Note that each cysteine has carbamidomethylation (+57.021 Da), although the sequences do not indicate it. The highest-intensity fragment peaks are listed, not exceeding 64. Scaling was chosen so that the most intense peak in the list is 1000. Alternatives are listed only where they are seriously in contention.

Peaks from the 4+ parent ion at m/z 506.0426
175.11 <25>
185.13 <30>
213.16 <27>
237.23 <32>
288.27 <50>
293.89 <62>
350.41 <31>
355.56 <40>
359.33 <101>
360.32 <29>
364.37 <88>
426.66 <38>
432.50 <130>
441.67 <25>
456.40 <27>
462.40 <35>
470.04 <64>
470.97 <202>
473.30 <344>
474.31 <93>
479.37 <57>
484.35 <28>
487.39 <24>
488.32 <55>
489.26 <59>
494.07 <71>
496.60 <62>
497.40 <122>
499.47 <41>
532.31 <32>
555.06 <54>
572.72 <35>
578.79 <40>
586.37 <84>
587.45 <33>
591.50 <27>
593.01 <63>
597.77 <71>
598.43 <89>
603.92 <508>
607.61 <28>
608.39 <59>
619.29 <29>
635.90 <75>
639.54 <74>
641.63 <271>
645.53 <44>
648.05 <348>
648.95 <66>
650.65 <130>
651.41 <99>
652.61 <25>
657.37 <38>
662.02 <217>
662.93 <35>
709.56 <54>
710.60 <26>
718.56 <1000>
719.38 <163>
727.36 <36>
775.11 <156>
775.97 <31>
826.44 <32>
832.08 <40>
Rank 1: VLKEQEPGRVEGLLNALR (high, 99%)
PTMs: none
Chemical formula: C88H153N27O27
Calculated monoisotopic mass: 2020.1429 Da
Cleavages seen: 10 of 17
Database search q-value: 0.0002
Order taken from the database: K3-Q5, P7-G12
Assigned peaks:
175.11 → y1
288.27 → y2
359.33 → y3
473.30 → y4
586.37 → y5
648.05 → y12++
603.92 → y16+++
641.63 → y17+++
213.16 → b2
598.43 → b5
727.36 → b6
364.37 → b6++
662.02 → b12++
718.56 → b13++
775.11 → b14++
185.13 → a2
432.50 → y12+++ or b8-H2O++
360.32 → y3 13C
474.31 → y4 13C
587.45 → y5 13C

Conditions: organism=Magallana gigas. Proteins were subjected to digestion with trypsin. The fragment scans are low resolution (about ±0.5 m/z).